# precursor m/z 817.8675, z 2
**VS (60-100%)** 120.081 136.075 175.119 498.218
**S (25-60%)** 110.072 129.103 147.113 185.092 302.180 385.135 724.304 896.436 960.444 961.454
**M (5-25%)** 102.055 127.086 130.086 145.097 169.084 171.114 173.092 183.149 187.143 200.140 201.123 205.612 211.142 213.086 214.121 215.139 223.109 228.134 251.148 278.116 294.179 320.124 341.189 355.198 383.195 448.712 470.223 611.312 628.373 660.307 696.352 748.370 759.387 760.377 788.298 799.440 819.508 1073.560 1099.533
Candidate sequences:
#1 DPDGLIHVFGDM[+15.9949]M[+15.9949]R - confident, 98%
Elemental formula: C69H107N19O23S2; Mass error: -1.5 ppm; Order taken from the database: D1-P2, D3-G4, F9-M13
Explained peaks:
175.119: y1
788.298: y6
213.086: b2
385.135: b4
498.218: b5
611.312: b6
748.370: b7
724.304: y6-CH4SO
185.092: a2
470.223: a5
320.124: int. FGD
110.072: immonium H
120.081: immonium F

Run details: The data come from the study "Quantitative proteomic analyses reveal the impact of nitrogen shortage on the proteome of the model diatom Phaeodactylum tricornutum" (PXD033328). The sample was taken from Phaeodactylum tricornutum. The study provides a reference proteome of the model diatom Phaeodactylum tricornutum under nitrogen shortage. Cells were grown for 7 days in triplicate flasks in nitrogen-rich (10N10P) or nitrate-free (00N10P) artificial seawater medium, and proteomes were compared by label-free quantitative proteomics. Recorded for this sample: strain: Pt1 CCMP2561; material: cells; time: 7 days. Protease: trypsin. Fragmentation by HCD; spectra measured on Q Exactive HF.